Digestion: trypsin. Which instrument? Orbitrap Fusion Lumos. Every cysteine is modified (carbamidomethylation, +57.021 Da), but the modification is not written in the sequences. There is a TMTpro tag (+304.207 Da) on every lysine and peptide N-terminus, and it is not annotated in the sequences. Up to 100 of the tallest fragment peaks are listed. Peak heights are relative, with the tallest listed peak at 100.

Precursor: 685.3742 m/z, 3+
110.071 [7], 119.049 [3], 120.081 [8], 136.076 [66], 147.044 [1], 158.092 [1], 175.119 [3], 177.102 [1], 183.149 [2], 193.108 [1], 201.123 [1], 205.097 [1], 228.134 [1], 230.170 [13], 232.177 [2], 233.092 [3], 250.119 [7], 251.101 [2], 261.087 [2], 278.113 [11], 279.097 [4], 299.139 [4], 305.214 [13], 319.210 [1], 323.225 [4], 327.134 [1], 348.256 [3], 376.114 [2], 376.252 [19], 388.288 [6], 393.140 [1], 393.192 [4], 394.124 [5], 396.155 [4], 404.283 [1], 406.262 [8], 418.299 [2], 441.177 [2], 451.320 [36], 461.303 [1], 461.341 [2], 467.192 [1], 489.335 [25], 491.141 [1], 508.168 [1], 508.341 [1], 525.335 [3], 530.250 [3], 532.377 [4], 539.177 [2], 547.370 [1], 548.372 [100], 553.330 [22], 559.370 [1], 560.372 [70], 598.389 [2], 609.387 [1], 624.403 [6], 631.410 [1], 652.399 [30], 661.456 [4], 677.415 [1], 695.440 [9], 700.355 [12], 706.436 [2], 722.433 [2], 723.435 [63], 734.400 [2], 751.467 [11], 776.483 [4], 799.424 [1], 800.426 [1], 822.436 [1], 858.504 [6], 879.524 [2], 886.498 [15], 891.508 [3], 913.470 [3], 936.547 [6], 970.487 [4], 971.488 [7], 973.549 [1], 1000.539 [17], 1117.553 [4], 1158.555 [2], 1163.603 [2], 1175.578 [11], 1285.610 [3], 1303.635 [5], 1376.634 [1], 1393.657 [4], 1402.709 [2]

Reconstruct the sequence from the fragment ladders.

The precursor m/z of 685.3742 at charge 3+ translates to a neutral mass of 2053.101 Da.

Series: y; read from: C-terminus; start: water plus a proton (19.018):
y1 451.320: +432.302 = K(+304.21)
y2 548.372: +97.052 = P
y3 661.456: +113.084 = L/I
y4 776.483: +115.027 = D
y5 891.508: +115.025 = D
MH+ - last y ion: 1162.60 = a gap, left open

b series, read from the N-terminus, beginning at a proton (1.007):
b1 376.252: +375.245 = A with the terminal +304.21
b2 489.335: +113.083 = L/I
b3 560.372: +71.037 = A
b4 723.435: +163.063 = Y
b5 886.498: +163.063 = Y
b6 1000.539: +114.041 = N
b7 1163.603: +163.064 = Y
b9 1393.657: +230.054 = a mass that would fit D + D
Remainder from the last b ion to MH+ minus water: 642.44 = a gap, left open

matched_peptide = ALAYYNYDDLPK; calculated_mass = 2053.102 Da. These steps cannot tell L from I.

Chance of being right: 99%
Ion assignments: y1 (451.320) | y2 (548.372) | y3 (661.456) | y4 (776.483) | y5 (891.508) | b1 (376.252) | b2 (489.335) | b3 (560.372) | b4 (723.435) | b5 (886.498) | b6 (1000.539) | b7 (1163.603) | b9 (1393.657) | b9-NH3 (1376.634) | a1 (348.256) | a2 (461.341) | a3 (532.377) | a4 (695.440) | a5 (858.504) | int(YN-CO) (250.119) | int(YD-CO) (251.101) | int(YN) (278.113) | int(YD) (279.097) | int(YY-CO) (299.139) | int(YY) (327.134) | int(NYD) (393.140) | int(YDD) (394.124) | int(YYN) (441.177) | int(NYDD) (508.168) | imm Y (136.076) | whole tag (305.214)